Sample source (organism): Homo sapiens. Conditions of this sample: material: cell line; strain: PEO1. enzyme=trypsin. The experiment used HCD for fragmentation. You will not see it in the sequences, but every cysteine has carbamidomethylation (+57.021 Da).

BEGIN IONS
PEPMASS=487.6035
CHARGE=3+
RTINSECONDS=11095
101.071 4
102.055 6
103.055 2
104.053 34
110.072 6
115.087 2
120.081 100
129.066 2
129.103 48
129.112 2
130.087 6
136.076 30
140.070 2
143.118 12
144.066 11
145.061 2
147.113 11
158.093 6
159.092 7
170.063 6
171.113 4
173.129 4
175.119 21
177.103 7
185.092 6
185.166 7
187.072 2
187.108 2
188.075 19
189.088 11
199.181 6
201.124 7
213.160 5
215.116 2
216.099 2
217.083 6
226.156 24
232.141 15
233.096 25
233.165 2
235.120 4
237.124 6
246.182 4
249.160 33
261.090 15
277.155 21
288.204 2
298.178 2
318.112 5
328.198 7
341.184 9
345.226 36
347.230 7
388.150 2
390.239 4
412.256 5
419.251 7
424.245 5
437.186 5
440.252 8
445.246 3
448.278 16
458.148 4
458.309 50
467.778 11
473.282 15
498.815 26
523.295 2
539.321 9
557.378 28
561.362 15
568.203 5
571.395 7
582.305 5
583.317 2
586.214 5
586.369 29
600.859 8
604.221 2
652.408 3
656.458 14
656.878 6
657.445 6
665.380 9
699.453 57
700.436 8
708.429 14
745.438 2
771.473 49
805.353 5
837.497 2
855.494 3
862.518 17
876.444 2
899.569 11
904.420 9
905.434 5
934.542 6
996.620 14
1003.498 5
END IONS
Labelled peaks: 175.119 [y1 +R], 232.141 [y2 +G], 345.226 [y3 +L], 458.309 [y4 +I], 557.378 [y5 +V], 771.473 [y7 +DV], 899.569 [y8 +K], 996.620 [y9 +P], 498.815 [y9++], 600.859 [y11++ +GF], 665.380 [y12++ +E], 261.090 [b2 +ME], 318.112 [b3 +G], 805.353 [b7], 904.420 [b8 +V], 1003.498 [b9 +V], 158.093 [y1-NH3], 215.116 [y2-NH3], 328.198 [y3-NH3], 233.096 [a2], 143.118 [int(LG-CO)], 171.113 [int(LG)], 185.166 [int(VI-CO)], 187.072 [int(EG)], 213.160 [int(VI)], 226.156 [int(PK)], 341.184 [int(PKD)], 440.252 [int(PKDV)], 539.321 [int(PKDVV)], 652.408 [int(PKDVVI)], 102.055 [imm E], 104.053 [imm M], 120.081 [imm F], 129.112 [imm R]
Interpretation: MEGFPKDVVILGR (prob. 99%)
Modifications: none
Molecular formula: C66H109N17O18S
Theoretical neutral mass: 1459.7857 Da
Precursor mass error: +2.0 ppm
From protein: Protein O-GlcNAcase (OGA, O60502)
Position in protein: 902-914
Organism: Homo sapiens
Measured neutral mass: 1459.789 Da
Order taken from the database: none